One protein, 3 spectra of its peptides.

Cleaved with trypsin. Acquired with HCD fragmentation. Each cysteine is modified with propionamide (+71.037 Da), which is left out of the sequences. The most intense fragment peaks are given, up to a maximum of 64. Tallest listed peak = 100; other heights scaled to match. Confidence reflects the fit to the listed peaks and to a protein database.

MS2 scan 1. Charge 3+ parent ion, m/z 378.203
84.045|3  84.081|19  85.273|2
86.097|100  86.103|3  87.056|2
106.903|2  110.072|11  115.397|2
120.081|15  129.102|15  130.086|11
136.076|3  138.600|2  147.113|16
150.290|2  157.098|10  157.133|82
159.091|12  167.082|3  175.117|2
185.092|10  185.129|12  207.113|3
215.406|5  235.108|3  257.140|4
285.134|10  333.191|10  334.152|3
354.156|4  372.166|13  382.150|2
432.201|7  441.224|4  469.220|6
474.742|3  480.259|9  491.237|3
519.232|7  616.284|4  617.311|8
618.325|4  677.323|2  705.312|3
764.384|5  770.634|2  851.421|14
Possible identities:
* ALPSFHFWK: near certain
Assignments: imm. L/I 86.097, a2 157.133, imm. K-NH3 84.081, y1 147.113, imm. F 120.081, y1-H2O 129.102, y6 851.421, SFH internal 372.166, b2 185.129, imm. W 159.091, y1-NH3 130.086, imm. H 110.072, FH internal 285.134, y2 333.191, PS internal 185.092, PS-CO internal 157.098, y3 480.259, y4 617.311, FHF internal 432.201, SFHF internal 519.232, PSFH internal 469.220, y5 764.384, FH-CO internal 257.140, PSFHF internal 616.284, SFH-H2O internal 354.156, FW internal 334.152, SF internal 235.108, PS-H2O internal 167.082, SF-CO internal 207.113, y7++ 474.742

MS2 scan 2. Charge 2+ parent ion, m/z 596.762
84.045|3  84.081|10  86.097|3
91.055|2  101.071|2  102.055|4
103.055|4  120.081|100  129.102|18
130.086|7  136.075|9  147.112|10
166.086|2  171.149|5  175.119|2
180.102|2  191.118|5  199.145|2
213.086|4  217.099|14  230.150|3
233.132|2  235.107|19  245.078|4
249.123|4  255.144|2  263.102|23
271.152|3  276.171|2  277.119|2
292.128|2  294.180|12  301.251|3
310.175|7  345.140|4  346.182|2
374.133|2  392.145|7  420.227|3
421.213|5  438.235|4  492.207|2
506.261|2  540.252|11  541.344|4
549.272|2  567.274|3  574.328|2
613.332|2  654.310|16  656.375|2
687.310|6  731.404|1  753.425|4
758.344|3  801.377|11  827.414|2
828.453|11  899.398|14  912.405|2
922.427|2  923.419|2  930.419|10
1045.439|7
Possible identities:
* FDEFSEQYK: near certain
Assignments: imm. F 120.081, b2 263.102, a2 235.107, y1-H2O 129.102, y5 654.310, y6 801.377, y1 147.112, y7 930.419, imm. K-NH3 84.081, imm. Y 136.075, y8 1045.439, b3 392.145, y2 310.175, y1-NH3 130.086, y3-NH3 421.213, EF-CO internal 249.123, y3 438.235, SEQ internal 345.140, DE internal 245.078, imm. E 102.055, y3-H2O 420.227, imm. E-H2O 84.045, y4 567.274, EF internal 277.119, imm. Q 101.071, y7-H2O 912.405, FSEQ internal 492.207, QY internal 292.128, b3-H2O 374.133, y4-H2O 549.272
Probably co-isolated: GGRPGDFPDFK (2+, m/z 596.79): b3 271.152, y2 294.180, y4 506.261, b6 540.252, b9 899.398, y8 922.427

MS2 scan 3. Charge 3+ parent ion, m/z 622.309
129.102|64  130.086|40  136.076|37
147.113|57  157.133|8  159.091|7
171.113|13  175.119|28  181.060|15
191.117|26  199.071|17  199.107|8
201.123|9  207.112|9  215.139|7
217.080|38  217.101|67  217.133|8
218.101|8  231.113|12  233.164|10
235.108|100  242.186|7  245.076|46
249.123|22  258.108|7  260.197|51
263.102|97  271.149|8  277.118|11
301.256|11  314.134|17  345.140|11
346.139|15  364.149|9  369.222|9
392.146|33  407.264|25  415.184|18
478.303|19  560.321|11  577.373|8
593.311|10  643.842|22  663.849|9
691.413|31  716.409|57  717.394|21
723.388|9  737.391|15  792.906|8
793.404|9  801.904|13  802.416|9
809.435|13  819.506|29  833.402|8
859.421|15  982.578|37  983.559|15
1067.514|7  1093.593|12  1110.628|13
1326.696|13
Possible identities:
* FDEFSEQYKNVAFLK: near certain
Assignments: a2 235.108, b2 263.102, y1-H2O 129.102, y1 147.113, y2 260.197, DE internal 245.076, y1-NH3 130.086, SE internal 217.080, y8 982.578, imm. Y 136.076, b3 392.146, y6 691.413, y7 819.506, y3 407.264, EF-CO internal 249.123, y4 478.303, SE-H2O internal 199.071, y12++ 737.391, y14++ 859.421, y13++ 801.904, y11 1326.696, y9 1110.628, VA internal 171.113, y9-NH3 1093.593, EF internal 277.118, SEQ internal 345.140, y11++ 663.849, a3 364.149, y13-NH3++ 793.404, y5 577.373, y13-H2O++ 792.906, EQ internal 258.108, y2-H2O 242.186

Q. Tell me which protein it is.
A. Thioredoxin domain-containing protein (PANT1444_LOCUS9304, A0A7S0HKB6, Phaeocystis antarctica).

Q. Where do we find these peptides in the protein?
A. FDEFSEQYK (82-90), FDEFSEQYKNVAFLK (82-96), ALPSFHFWK (116-124).

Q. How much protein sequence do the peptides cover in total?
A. Sequence coverage: 24/149 residues, 16%.